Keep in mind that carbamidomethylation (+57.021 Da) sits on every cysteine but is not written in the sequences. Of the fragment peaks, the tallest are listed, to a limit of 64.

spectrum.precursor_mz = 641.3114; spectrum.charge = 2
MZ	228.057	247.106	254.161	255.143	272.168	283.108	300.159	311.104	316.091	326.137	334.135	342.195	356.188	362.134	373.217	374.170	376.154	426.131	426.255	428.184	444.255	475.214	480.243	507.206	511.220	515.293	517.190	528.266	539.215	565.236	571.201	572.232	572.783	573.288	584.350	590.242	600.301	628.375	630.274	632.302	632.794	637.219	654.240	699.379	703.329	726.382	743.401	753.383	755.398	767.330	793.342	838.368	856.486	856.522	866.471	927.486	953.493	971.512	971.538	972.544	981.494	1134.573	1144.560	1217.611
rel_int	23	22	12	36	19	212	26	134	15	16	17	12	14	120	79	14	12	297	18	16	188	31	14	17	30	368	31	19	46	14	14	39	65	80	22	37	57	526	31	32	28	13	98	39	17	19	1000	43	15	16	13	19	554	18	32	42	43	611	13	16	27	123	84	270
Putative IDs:
- M[+15.9949]YDIDLAATPR	firm
Chemical formula: C55H88N14O19S
Calculated monoisotopic mass: 1280.6071 Da
Share of listed intensity explained: 80%
Backbone bonds with an ion: 9 of 10
Neutral mass: 1280.608 Da
Order taken from the database: P10-R11
Peak annotations: 272.168: y2, 373.217: y3, 444.255: y4, 515.293: y5, 628.375: y6, 743.401: y7, 856.486: y8, 971.512: y9, 1134.573: y10, 311.104: b2, 426.131: b3, 539.215: b4, 654.240: b5, 767.330: b6, 838.368: b7, 254.161: y2-18, 255.143: y2-17, 356.188: y3-17, 726.382: y7-17, 953.493: y9-18, 247.106: b2-64, 362.134: b3-64, 475.214: b4-64, 590.242: b5-64, 703.329: b6-64, 283.108: a2, 511.220: a4, 632.302: prec-18(2+), 632.794: prec-17(2+), 507.206: int(YDID)

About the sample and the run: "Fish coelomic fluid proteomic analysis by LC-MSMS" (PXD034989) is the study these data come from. The digest was prepared with trypsin. The measurements were made on timsTOF Pro.